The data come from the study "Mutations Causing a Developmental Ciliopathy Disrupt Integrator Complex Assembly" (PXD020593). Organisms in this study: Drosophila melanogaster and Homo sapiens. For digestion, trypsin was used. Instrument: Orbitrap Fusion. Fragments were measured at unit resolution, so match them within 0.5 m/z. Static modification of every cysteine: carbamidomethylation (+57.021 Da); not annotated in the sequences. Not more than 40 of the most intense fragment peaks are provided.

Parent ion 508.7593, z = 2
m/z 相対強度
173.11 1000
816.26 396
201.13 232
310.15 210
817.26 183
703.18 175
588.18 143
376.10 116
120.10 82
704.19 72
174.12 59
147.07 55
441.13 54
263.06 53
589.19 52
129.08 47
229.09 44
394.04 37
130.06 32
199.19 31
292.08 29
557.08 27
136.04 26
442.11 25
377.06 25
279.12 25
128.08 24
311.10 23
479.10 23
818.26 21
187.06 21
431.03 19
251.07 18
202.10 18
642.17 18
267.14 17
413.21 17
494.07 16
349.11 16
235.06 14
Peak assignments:
m/z 147.07: y1+ +K
m/z 310.15: y2+ +Y
m/z 441.13: y3+ +M
m/z 588.18: y4+ +F
m/z 703.18: y5+ +D
m/z 816.26: y6+ +L
m/z 201.13: b2+ +SL
m/z 129.08: y1-H2O+
m/z 292.08: y2-H2O+
m/z 173.11: a2+
m/z 120.10: immonium F
m/z 136.04: immonium Y
m/z 589.19: y4+ isotope
m/z 704.19: y5+ isotope
m/z 817.26: y6+ isotope
Leading candidate: SLLDFMYK
Confidence: near certain
Mods: none | Molecular formula: C48H73N9O13S | Monoisotopic mass: 1015.5049 Da | Error: -0.8 ppm | Intensity explained: 79% | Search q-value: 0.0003